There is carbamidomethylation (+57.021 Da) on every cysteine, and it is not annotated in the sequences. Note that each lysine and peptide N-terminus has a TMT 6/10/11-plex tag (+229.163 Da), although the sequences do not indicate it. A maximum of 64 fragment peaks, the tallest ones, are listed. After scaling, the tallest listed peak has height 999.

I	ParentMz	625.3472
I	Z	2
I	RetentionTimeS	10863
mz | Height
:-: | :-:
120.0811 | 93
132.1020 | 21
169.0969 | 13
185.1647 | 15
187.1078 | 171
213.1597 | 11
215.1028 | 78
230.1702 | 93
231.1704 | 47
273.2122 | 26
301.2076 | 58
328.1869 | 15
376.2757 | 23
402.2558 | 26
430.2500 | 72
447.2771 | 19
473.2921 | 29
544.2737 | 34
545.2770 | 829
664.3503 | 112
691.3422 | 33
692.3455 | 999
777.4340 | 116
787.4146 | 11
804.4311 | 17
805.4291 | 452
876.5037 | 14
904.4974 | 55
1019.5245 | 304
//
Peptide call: AEDFIVDVI
Confidence: 0.99
Other candidates: nothing close
Molecular formula: C55[13C]4H93N10[15N]O18
Calculated monoisotopic mass: 1248.6805 Da
Error: -0.5 ppm
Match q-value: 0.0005
Protein's organism: Homo sapiens
Neutral mass: 1248.680 Da
Cleavage: one end was not made by the enzyme
Residues the ladder does not order: none
Labelled peaks:
  132.1020 y1
  231.1704 y2
  301.2076 b1
  430.2500 b2
  545.2770 b3
  692.3455 b4
  805.4291 b5
  904.4974 b6
  1019.5245 b7
  213.1597 y2-H2O
  328.1869 y3-H2O
  787.4146 b5-H2O
  273.2122 a1
  402.2558 a2
  664.3503 a4
  777.4340 a5
  876.5037 a6
  187.1078 internal-VD-CO
  215.1028 internal-VD
  120.0811 immonium F
  230.1702 whole tag

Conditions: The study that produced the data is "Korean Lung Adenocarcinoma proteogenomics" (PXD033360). Taxon: Homo sapiens. Experimental condition: material: lung tissue; clinical group: never-smoker lung adenocarcinoma without EGFR or ALK alteration; extract: tryptic peptides, high-pH reversed-phase fraction, global proteome; fraction: 21. The digesting enzyme was trypsin. The peptide ions were fragmented by HCD; the mass spectrometer was Q Exactive.